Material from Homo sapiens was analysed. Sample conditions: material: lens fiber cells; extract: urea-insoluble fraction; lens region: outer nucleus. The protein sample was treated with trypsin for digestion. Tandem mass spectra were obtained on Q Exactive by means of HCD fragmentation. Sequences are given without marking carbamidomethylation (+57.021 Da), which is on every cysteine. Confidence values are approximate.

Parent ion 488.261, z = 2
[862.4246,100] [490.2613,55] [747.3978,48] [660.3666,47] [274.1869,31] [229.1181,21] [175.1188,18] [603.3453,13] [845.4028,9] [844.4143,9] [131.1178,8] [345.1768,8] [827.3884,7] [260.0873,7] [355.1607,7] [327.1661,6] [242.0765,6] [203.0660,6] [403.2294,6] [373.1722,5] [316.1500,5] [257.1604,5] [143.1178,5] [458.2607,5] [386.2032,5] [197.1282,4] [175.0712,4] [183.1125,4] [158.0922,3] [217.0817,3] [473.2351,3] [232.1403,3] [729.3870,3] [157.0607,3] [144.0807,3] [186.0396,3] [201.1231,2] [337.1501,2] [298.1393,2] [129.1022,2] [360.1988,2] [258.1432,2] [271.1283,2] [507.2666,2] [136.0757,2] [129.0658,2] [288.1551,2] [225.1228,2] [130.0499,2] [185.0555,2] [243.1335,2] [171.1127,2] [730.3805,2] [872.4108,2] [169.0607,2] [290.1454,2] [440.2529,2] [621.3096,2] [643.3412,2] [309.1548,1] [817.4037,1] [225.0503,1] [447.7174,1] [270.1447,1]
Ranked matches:
1. LDSGISEVR (0.99)
Elemental formula: C40H70N12O16
Intensity explained: 84%
Cleavages seen: 8 of 8
From protein: Alpha-crystallin A chain (CRYAA, P02489)
Residues: 57-65
Protein's organism: Homo sapiens
Precursor neutral mass: 974.507 Da
Stretches of unproven order: none
Peak labels: 175.1188 y1 | 274.1869 y2 | 403.2294 y3 | 490.2613 y4 | 603.3453 y5 | 660.3666 y6 | 747.3978 y7 | 862.4246 y8 | 229.1181 b2 | 316.1500 b3 | 373.1722 b4 | 158.0922 y1-NH3 | 257.1604 y2-NH3 | 386.2032 y3-NH3 | 473.2351 y4-NH3 | 643.3412 y6-NH3 | 729.3870 y7-H2O | 844.4143 y8-H2O | 845.4028 y8-NH3 | 298.1393 b3-H2O | 355.1607 b4-H2O | 201.1231 a2 | 288.1551 a3 | 345.1768 a4 | 143.1178 int GI-CO | 171.1127 int GI | 175.0712 int DS-CO | 185.0555 int DS-H2O | 203.0660 int DS | 217.0817 int SE | 242.0765 int DSG-H2O | 258.1432 int SGI | 260.0873 int DSG